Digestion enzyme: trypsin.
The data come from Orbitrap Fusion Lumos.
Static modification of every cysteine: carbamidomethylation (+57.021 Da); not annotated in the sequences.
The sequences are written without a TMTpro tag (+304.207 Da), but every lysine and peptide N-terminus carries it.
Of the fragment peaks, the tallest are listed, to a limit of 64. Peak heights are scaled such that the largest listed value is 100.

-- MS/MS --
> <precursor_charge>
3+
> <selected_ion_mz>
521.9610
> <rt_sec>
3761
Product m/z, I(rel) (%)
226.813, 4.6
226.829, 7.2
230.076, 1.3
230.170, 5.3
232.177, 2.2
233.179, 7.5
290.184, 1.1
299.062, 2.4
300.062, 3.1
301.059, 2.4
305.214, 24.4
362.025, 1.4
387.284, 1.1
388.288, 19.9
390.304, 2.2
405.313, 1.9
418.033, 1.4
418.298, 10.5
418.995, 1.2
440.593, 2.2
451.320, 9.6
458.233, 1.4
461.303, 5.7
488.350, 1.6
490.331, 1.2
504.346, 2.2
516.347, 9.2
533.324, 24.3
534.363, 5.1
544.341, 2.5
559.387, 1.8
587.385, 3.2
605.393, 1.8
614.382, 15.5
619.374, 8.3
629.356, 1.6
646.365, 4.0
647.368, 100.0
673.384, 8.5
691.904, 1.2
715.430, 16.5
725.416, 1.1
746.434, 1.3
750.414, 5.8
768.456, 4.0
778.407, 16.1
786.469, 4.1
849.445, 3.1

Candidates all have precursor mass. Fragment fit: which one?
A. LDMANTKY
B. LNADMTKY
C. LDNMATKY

(C)

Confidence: 99%
Fragment annotation:
ion	m/z
internal DN	230.076
cleaved tag	305.214
a1	390.304
b1	418.298
b2	533.324
internal ATK-H2O	587.385
internal ATK	605.393
y2	614.382
a3	619.374
b3-H2O	629.356
b3	647.368
b7 2+	691.904
y3	715.430
a4	750.414
y4-H2O	768.456
b4	778.407
y4	786.469
b5	849.445